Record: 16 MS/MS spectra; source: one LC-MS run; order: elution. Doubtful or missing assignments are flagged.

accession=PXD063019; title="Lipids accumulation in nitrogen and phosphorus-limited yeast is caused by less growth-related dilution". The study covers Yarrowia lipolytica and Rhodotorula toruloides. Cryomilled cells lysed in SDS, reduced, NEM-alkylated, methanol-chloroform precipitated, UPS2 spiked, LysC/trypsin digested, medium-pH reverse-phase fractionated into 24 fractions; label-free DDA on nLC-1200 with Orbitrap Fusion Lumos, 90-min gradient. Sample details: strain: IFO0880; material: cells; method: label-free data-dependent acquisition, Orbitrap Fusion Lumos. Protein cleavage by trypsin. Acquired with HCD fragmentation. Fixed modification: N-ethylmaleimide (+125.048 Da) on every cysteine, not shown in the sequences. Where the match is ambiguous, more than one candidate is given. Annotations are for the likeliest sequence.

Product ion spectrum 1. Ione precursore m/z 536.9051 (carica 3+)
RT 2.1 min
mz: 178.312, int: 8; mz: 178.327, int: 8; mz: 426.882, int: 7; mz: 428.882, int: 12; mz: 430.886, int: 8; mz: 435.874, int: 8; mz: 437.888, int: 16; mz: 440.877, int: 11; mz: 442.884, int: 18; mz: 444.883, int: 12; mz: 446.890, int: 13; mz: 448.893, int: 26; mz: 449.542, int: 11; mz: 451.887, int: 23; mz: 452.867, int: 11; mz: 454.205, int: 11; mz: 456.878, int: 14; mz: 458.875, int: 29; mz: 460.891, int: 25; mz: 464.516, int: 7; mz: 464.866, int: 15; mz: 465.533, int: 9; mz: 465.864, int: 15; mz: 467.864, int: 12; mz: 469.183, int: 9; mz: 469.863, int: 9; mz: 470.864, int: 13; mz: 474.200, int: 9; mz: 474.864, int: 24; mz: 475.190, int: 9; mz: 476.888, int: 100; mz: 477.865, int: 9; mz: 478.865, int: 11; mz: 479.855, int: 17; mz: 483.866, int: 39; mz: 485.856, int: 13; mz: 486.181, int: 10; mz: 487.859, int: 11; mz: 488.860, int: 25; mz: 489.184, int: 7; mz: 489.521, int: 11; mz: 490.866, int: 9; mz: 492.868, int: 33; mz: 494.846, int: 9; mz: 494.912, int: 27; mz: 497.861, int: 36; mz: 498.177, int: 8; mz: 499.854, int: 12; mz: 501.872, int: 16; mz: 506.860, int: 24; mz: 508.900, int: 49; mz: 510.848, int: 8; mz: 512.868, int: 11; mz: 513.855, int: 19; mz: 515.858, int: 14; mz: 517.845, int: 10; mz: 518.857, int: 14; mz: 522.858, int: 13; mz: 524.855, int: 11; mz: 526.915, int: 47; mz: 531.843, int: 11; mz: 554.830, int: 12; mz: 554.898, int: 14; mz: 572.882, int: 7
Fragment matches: no ion series assigned
Assignment: no peptide assigned

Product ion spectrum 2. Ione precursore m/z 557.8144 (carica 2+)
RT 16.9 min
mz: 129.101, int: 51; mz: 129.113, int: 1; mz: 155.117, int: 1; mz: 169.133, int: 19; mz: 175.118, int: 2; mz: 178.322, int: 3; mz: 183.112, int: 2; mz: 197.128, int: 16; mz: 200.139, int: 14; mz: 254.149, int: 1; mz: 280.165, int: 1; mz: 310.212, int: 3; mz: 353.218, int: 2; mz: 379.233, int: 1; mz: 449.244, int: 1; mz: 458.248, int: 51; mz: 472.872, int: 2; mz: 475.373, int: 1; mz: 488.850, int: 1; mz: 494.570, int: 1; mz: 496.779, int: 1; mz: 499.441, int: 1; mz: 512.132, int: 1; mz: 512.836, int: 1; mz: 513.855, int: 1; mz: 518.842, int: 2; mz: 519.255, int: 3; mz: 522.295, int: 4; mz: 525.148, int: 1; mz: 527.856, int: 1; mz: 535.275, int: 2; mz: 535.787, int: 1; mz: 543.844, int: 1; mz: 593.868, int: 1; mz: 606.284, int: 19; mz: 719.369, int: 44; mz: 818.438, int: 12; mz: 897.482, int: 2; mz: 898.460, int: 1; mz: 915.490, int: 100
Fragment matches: 175.118 = y1 +R, 519.255 = y4 +SQE, 606.284 = y5 +S, 719.369 = y6 +L, 818.438 = y7 +V, 915.490 = y8 +P, 458.248 = y8²⁺, 522.295 = y9²⁺ +K, 200.139 = b2 +AK, 897.482 = y8-H2O, 898.460 = y8-NH3, 449.244 = y8-H2O²⁺, 183.112 = b2-NH3, 280.165 = b3-NH3, 379.233 = b4-NH3, 169.133 = int PV-CO, 197.128 = int PV, 310.212 = int PVL, 129.113 = imm(R)
Assignment: AKPVLSSQER (99%)

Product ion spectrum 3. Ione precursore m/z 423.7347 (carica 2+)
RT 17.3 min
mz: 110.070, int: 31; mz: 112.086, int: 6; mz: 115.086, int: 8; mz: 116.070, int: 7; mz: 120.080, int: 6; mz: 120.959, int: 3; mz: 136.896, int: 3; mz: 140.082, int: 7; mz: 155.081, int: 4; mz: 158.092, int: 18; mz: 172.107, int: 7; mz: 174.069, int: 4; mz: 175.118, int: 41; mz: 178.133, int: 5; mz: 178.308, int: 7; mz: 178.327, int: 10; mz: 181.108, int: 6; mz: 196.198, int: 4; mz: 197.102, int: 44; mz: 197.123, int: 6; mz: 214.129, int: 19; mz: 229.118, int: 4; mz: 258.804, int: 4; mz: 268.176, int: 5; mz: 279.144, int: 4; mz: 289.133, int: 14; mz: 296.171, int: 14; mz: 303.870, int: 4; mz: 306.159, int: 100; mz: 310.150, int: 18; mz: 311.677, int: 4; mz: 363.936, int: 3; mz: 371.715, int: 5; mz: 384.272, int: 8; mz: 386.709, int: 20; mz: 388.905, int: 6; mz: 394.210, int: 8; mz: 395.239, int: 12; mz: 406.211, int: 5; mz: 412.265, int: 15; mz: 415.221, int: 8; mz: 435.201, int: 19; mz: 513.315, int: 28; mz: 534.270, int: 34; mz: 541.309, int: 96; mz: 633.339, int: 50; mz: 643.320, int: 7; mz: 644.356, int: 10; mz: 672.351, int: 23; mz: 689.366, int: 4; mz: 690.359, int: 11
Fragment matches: 175.118 = y1 +R, 306.159 = y2 +M, 435.201 = y3 +E, 534.270 = y4 +V, 633.339 = y5 +V, 214.129 = b2 +GR, 412.265 = b4 +VV, 541.309 = b5 +E, 672.351 = b6 +M, 158.092 = y1-NH3, 289.133 = y2-NH3, 386.709 = y6-NH3²⁺, 197.102 = b2-NH3, 296.171 = b3-NH3, 395.239 = b4-NH3, 384.272 = a4, 513.315 = a5, 644.356 = a6, 415.221 = prec-NH3²⁺, 229.118 = int VE, 112.086 = imm(R-NH3)
Assignment: GRVVEMR (90%)

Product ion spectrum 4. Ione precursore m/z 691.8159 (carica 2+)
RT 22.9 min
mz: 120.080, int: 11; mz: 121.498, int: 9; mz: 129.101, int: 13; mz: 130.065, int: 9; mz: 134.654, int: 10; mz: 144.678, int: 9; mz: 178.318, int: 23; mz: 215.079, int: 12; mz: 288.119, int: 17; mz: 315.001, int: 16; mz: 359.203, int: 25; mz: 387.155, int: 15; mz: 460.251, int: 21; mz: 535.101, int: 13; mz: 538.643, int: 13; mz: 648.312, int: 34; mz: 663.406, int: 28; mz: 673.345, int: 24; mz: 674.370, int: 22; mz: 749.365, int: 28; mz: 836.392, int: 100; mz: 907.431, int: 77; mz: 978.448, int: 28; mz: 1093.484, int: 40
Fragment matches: 359.203 = y3 +PSR, 460.251 = y4 +T, 648.312 = y6 +GM, 749.365 = y7 +T, 836.392 = y8 +S, 907.431 = y9 +A, 1093.484 = y11 +DA, 387.155 = b4-H2O, 288.119 = int TDA
Assignment: TSTDAASTGMTPSR (99%)

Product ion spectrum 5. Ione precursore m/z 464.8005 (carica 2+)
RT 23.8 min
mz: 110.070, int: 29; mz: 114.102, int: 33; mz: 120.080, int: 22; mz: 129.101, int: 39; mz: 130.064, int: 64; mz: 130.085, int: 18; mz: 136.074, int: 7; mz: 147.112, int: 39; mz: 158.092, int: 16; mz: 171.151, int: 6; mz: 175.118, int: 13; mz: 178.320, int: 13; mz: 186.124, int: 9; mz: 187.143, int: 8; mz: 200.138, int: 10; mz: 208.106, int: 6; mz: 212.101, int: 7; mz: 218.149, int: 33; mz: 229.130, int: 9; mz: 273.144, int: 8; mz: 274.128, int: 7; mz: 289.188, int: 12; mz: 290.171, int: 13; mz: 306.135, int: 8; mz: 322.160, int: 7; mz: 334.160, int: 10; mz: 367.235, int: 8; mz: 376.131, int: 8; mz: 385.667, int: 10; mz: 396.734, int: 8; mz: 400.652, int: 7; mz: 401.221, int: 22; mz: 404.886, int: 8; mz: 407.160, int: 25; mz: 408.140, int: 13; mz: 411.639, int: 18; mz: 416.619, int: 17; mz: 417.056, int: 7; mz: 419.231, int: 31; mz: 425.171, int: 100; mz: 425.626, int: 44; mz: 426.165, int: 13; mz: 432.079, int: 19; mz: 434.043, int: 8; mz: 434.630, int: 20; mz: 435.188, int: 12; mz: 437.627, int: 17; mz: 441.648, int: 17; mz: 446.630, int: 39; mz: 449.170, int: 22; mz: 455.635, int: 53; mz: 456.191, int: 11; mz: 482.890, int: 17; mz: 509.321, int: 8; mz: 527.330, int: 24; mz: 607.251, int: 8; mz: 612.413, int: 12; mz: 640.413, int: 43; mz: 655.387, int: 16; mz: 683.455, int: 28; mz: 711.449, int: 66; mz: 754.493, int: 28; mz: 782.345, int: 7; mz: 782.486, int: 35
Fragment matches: no ion series assigned
Assignment: unassigned

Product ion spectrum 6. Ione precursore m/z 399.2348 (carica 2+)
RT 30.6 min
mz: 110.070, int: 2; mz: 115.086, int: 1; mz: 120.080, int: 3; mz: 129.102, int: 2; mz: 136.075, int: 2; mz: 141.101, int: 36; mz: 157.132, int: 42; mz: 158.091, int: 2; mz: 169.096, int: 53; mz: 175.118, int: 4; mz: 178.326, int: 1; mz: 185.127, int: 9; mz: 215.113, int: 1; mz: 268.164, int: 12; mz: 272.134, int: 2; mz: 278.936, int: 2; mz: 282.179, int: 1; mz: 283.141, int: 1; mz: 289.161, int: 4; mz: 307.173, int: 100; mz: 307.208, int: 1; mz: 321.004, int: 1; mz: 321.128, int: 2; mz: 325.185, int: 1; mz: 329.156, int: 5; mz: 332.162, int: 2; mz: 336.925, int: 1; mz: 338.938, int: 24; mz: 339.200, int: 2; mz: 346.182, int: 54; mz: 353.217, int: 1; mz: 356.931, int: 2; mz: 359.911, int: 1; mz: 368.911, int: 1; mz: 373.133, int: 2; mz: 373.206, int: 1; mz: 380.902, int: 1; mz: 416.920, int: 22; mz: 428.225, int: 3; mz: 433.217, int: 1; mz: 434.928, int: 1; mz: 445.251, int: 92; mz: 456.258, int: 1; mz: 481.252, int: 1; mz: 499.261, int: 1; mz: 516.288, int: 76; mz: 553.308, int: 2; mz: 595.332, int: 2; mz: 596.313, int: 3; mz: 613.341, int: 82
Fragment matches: 175.118 = y1 +R, 289.161 = y3 +GG, 346.182 = y4 +G, 445.251 = y5 +V, 516.288 = y6 +A, 613.341 = y7 +P, 307.173 = y7²⁺, 185.127 = b2 +AL, 282.179 = b3 +P, 353.217 = b4 +A, 158.091 = y1-NH3, 215.113 = y2-NH3, 272.134 = y3-NH3, 329.156 = y4-NH3, 428.225 = y5-NH3, 499.261 = y6-NH3, 596.313 = y7-NH3, 157.132 = a2, 141.101 = int PA-CO, 169.096 = int PA, 268.164 = int PAV, 325.185 = int PAVG
Assignment: ALPAVGGGR (98%)

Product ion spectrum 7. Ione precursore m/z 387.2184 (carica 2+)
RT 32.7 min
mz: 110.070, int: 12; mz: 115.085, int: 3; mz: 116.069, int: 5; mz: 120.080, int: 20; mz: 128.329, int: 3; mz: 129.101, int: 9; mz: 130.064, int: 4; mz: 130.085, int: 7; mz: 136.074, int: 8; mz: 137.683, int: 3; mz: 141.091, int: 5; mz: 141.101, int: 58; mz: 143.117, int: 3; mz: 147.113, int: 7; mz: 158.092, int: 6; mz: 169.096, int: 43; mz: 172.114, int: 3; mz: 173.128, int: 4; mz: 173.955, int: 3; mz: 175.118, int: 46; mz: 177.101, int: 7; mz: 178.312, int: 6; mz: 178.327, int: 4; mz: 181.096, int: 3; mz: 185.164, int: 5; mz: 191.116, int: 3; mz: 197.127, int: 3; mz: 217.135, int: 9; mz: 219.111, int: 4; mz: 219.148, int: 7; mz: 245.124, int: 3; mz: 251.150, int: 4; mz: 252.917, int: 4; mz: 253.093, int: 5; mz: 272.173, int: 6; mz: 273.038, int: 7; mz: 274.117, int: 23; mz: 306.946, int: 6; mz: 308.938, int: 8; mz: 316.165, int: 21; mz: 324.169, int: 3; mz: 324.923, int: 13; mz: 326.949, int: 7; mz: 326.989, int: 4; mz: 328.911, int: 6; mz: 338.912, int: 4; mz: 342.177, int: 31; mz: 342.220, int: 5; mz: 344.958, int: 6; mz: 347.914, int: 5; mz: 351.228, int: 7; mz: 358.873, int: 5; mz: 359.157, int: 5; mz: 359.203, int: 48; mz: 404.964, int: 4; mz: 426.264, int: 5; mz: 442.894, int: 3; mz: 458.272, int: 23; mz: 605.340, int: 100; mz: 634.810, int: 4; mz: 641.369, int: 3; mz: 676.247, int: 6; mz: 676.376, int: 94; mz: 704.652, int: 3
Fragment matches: no ion series assigned
Assignment: no confident match

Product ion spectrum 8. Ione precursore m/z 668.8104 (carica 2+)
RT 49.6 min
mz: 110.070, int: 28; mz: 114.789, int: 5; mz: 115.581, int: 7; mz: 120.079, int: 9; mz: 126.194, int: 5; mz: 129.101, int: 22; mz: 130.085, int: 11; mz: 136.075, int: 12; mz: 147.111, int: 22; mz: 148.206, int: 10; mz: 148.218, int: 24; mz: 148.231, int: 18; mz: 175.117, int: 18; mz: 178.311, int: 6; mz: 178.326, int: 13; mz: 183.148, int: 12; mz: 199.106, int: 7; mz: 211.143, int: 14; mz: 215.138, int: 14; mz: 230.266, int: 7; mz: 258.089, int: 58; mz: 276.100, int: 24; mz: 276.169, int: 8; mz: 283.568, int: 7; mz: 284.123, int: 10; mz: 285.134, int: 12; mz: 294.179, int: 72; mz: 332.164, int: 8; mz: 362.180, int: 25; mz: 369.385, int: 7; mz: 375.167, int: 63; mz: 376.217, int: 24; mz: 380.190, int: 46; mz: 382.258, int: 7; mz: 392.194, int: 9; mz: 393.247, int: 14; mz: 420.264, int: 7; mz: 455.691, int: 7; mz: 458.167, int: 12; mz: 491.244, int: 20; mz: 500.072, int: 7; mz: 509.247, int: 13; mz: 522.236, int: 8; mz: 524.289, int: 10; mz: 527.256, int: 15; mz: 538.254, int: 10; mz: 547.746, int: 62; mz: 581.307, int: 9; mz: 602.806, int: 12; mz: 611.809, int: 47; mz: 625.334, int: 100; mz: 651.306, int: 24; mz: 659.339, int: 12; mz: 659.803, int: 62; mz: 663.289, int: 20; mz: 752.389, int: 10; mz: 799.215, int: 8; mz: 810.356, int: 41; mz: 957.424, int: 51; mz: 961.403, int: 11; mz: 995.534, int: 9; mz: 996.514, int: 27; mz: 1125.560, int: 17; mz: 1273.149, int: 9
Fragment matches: no ion series assigned
Assignment: not identified

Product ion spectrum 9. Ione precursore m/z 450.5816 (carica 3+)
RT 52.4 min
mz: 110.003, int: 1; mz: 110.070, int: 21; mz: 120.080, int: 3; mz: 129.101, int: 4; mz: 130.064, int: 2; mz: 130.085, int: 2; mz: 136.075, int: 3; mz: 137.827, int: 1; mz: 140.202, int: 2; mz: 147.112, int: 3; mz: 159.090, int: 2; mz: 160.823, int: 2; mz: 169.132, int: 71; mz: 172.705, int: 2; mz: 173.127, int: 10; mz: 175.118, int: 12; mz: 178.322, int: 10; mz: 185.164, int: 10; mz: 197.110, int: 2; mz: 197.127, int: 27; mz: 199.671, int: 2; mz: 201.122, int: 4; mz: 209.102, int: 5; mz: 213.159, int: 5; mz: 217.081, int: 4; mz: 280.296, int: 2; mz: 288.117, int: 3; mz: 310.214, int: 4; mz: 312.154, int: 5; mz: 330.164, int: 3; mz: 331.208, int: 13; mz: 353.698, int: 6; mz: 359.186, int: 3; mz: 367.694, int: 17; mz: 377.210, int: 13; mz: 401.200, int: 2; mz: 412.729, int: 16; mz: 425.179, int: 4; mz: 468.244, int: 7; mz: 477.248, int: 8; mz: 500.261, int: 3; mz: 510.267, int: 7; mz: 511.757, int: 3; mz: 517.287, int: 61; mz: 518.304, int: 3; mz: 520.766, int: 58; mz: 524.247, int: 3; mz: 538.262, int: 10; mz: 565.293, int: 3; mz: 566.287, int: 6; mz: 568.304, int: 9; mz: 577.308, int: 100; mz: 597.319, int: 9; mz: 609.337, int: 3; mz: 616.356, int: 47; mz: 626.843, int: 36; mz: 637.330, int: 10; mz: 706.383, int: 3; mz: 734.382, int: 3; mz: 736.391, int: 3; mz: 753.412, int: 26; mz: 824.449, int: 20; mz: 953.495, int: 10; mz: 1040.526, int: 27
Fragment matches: no ion series assigned
Assignment: no confident match

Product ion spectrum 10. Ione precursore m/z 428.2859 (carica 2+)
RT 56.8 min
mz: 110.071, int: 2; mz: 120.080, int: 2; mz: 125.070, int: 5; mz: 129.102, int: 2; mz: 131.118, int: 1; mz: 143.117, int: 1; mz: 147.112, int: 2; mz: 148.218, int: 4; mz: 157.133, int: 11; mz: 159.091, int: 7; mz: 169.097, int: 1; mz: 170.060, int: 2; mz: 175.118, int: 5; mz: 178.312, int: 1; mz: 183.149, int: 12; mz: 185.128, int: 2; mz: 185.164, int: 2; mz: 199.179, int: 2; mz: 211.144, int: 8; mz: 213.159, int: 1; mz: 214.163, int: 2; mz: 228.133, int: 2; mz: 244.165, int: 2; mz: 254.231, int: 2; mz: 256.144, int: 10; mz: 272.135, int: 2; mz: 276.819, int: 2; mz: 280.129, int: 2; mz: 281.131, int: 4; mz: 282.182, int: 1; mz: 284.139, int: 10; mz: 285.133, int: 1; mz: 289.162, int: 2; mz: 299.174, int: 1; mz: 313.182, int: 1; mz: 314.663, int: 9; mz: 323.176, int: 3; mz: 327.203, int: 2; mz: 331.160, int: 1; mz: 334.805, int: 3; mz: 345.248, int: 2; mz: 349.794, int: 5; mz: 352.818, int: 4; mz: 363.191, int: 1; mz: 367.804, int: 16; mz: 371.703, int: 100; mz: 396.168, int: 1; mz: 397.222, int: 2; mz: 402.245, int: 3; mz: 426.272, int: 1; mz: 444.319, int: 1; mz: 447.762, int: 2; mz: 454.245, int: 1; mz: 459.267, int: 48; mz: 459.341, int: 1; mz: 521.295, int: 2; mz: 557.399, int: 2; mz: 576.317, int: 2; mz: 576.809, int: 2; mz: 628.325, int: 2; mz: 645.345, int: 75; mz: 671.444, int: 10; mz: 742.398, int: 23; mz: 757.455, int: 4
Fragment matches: no ion series assigned
Assignment: no reliable match

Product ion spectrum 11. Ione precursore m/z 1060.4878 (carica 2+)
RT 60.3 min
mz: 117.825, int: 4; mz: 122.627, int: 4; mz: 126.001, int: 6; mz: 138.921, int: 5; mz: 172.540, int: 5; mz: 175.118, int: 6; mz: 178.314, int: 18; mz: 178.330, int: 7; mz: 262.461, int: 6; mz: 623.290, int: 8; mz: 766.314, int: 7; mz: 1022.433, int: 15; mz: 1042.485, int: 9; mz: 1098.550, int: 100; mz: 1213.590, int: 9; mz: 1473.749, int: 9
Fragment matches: 175.118 = y1 +R, 1098.550 = y11, 1213.590 = y12 +D, 1473.749 = y14 +FL, 1022.433 = b9
Assignment: MEGNNTFLDPPEAANVTSGR (60%) / another sequence or form (40%)

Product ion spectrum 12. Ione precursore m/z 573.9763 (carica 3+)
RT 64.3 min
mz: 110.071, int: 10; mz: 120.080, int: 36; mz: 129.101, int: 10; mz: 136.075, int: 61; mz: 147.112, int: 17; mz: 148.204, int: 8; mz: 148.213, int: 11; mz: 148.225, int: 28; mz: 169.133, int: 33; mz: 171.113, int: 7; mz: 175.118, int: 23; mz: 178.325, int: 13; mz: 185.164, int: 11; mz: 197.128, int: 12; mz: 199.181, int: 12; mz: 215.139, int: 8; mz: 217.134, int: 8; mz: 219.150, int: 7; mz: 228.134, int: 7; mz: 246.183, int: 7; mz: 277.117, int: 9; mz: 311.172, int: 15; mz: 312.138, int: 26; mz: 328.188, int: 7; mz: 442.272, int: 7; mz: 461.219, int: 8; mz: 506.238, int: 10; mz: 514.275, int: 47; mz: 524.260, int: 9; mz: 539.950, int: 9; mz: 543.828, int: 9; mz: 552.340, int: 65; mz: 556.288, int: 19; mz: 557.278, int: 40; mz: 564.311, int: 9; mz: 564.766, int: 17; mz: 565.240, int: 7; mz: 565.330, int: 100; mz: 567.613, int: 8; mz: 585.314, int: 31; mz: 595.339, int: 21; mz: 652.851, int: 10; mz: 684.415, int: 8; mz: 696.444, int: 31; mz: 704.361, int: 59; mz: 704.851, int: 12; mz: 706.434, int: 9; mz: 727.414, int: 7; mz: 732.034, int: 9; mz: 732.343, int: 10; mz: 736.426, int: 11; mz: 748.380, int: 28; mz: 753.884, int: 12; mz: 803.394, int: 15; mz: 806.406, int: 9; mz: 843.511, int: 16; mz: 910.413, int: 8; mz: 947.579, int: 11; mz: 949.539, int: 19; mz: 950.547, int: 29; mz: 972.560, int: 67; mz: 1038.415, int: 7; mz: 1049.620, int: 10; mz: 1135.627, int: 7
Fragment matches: 175.118 = y1 +R, 514.275 = y5, 585.314 = y6 +A, 748.380 = y7 +Y, 696.444 = b6, 843.511 = b7 +F, 972.560 = b8 +E, 1135.627 = b9 +Y, 120.080 = imm(F), 136.075 = imm(Y)
Assignment: RLIVVDFEYAGANPR (85%) / another sequence or form (15%)

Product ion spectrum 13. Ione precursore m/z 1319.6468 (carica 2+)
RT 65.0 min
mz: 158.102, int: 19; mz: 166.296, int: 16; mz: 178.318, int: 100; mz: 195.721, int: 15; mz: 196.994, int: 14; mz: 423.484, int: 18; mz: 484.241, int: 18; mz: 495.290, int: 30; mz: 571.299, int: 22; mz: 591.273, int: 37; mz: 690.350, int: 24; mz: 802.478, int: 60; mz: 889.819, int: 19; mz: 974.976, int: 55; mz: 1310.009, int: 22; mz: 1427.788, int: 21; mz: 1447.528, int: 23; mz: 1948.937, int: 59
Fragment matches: 495.290 = y5, 802.478 = y8 +PPL, 1948.937 = y19, 974.976 = y19²⁺, 591.273 = b6, 690.350 = b7 +V
Assignment: EVYGAAVPQDSTSEDSSLPPLPPGPK (60%) / another sequence or form (40%)

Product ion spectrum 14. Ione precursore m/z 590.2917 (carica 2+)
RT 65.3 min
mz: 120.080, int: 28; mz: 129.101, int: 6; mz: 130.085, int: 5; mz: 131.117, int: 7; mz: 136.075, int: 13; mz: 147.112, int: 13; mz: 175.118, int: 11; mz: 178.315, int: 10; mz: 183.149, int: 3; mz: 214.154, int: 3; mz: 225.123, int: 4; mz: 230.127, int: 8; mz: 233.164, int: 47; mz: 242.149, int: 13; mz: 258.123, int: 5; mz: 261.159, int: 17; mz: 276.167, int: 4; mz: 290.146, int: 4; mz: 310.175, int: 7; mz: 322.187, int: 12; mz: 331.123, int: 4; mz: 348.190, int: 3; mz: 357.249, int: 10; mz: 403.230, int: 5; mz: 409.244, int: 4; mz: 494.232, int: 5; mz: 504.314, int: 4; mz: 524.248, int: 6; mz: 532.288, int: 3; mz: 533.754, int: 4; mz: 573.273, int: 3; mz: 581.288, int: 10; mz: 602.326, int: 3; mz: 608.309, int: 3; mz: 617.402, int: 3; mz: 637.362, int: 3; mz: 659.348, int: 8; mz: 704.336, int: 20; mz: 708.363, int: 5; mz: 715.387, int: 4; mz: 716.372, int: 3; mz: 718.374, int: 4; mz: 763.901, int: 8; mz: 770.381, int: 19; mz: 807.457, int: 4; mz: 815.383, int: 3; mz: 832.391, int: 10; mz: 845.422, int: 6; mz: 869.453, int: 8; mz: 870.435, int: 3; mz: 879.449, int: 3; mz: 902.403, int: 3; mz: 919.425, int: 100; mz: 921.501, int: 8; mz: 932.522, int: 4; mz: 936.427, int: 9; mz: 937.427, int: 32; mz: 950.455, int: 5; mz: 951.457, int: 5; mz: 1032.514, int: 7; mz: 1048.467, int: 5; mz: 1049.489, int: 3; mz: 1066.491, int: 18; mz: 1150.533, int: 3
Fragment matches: 175.118 = y1 +R, 290.146 = y2 +D, 403.230 = y3 +L, 704.336 = y5 +DW, 832.391 = y6 +Q, 919.425 = y7 +S, 1066.491 = y8 +F, 533.754 = y8²⁺, 261.159 = b2 +LF, 348.190 = b3 +S, 902.403 = y7-NH3, 1048.467 = y8-H2O, 573.273 = b5-H2O, 233.164 = a2, 581.288 = prec-H2O²⁺, 331.123 = int SQD, 120.080 = imm(F)
Assignment: LFSQDWLDR (95%)
Likely also present: VREFTTTDAQLFPIK (3+), giving 147.112 = y1, 357.249 = y3, 504.314 = y4, 532.288 = b4, 617.402 = y5, 950.455 = b8

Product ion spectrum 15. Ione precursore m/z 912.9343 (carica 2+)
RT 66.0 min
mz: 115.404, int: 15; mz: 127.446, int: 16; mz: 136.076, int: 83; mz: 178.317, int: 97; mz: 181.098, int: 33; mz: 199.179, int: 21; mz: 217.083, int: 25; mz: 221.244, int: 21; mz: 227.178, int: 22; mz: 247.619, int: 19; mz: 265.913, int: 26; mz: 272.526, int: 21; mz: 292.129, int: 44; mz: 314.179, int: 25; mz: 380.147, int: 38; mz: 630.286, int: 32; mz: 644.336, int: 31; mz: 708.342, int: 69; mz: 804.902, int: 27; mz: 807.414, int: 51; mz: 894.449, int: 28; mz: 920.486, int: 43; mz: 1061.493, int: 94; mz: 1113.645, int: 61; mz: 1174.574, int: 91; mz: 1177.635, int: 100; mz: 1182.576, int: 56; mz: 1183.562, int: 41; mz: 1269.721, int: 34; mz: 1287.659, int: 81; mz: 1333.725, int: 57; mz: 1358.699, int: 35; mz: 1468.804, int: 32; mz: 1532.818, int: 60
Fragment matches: 1061.493 = y8, 1174.574 = y9 +L, 1287.659 = y10 +L, 644.336 = y10²⁺, 1358.699 = y11 +A, 804.902 = y13²⁺ +YS, 217.083 = b2 +SE, 380.147 = b3 +Y, 136.076 = imm(Y)
Assignment: SEYSALLDEYEHQIK (90%)
Likely also present: YQAQGVSAVLVGESLM(ox)R (2+), giving 292.129 = b2, 708.342 = y6, 920.486 = y8, 1177.635 = y11, 1333.725 = y13, 1532.818 = y15

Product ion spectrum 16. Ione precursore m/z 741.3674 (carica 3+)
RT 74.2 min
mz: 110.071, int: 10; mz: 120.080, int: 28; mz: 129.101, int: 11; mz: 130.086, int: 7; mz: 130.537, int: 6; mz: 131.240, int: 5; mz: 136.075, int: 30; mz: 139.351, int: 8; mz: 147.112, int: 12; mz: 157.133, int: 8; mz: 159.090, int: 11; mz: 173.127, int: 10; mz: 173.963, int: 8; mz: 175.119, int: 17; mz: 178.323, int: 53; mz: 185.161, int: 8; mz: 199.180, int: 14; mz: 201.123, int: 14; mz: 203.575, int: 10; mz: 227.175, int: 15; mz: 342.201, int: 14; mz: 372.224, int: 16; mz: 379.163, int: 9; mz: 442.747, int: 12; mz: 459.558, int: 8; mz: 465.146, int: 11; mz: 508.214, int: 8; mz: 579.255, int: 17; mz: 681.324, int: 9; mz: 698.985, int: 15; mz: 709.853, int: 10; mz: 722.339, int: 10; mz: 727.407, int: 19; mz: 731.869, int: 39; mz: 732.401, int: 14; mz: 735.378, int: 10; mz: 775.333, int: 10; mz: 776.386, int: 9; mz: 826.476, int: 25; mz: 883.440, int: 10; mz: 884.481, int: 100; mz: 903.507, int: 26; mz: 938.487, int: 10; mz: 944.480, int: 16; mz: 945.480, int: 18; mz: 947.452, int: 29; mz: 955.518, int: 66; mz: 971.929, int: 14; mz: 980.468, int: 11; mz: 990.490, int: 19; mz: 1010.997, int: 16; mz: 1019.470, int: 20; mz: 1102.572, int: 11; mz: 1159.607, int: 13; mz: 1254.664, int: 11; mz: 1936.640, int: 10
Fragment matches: no ion series assigned
Assignment: no confident match